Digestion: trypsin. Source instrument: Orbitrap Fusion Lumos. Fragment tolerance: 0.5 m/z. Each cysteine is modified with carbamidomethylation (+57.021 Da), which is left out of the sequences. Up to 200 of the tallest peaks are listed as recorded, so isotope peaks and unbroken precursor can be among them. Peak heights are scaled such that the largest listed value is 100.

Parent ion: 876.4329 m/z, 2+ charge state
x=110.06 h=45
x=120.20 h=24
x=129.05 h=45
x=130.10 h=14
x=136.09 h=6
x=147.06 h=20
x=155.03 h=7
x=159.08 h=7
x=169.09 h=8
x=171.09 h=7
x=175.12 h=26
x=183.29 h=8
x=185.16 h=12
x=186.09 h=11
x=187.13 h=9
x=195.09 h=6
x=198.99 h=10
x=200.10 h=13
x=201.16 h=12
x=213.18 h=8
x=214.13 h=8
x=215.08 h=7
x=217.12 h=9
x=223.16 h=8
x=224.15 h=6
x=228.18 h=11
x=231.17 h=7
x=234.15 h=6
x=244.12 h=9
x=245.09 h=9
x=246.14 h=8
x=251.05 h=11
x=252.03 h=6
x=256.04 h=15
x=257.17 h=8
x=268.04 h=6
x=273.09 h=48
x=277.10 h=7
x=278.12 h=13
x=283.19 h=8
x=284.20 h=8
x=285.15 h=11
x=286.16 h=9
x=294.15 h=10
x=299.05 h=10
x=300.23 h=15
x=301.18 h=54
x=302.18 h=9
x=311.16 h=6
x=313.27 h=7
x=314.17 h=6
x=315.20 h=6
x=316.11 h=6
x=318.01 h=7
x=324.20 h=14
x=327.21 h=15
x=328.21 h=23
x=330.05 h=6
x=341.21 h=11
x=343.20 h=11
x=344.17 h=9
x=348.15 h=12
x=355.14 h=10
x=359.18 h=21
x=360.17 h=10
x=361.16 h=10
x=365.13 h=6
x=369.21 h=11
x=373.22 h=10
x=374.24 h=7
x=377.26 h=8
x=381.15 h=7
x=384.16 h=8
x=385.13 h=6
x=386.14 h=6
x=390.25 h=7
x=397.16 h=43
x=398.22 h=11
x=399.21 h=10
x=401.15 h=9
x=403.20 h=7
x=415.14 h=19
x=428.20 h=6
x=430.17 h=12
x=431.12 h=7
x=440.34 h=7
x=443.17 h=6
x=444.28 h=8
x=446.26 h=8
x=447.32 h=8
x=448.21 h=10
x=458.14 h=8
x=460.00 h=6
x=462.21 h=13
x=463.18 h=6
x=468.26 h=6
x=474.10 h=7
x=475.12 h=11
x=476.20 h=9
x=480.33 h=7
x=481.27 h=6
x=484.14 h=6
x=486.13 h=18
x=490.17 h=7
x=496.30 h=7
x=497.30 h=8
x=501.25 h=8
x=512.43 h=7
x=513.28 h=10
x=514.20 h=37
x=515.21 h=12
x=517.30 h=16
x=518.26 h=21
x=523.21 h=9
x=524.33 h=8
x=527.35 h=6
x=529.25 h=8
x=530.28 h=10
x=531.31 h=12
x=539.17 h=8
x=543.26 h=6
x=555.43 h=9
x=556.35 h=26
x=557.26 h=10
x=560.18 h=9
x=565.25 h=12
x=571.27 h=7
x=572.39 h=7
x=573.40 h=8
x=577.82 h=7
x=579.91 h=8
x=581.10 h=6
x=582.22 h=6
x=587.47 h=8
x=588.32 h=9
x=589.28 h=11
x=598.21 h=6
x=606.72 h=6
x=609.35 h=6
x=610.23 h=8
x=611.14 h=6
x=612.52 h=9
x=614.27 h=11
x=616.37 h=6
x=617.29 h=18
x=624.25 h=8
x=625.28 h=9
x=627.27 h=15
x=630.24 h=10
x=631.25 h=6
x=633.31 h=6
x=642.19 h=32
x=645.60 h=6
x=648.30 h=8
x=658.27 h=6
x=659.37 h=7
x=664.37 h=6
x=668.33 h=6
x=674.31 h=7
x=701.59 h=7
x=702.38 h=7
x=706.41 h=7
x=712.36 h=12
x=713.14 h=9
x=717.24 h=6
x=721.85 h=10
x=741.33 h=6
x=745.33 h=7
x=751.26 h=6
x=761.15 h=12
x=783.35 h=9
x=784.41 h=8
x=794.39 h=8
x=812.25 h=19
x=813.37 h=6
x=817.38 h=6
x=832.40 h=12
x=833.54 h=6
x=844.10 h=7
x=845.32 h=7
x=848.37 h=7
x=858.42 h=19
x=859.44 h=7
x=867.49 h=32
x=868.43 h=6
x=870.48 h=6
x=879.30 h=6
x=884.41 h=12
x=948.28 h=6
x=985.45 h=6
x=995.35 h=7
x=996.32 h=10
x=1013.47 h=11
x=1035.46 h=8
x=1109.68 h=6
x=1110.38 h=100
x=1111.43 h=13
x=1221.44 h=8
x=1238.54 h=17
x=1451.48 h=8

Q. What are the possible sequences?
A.
* HYNVQPEAWAPLGGGR [99%]

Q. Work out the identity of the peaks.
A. Imm-Y (136.09) | Imm-W (159.08) | y1+ (175.12) | y2-H2O+ (214.13) | a2+ (273.09) | b2-H2O+ (283.19) | b2+ (301.18) | y4-H2O+ (328.21) | b3-H2O+ (397.16) | b3+ (415.14) | a4+ (486.13) | b4-H2O+ (496.30) | b4-NH3+ (497.30) | b4+ (514.20) | b4+ isotope (515.21) | y6+ (556.35) | y6+ isotope (557.26) | y7-H2O+ (609.35) | a5+ (614.27) | b5-H2O+ (624.25) | b5-NH3+ (625.28) | y7+ (627.27) | b5+ (642.19) | prec-H2O++ (867.49) | y9+ (884.41) | y10+ (1013.47) | y11+ (1110.38) | y11+ isotope (1111.43) | y12+ (1238.54)

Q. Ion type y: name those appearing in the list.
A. y1, y6, y7, y9, y10, y11 and y12.

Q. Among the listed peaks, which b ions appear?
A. b2, b3, b4 and b5.

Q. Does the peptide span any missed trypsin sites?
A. Zero.

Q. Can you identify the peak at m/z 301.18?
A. The peak at m/z 301.18 is the ion b2+, which here means the first 2 residues (HY), charge 1+.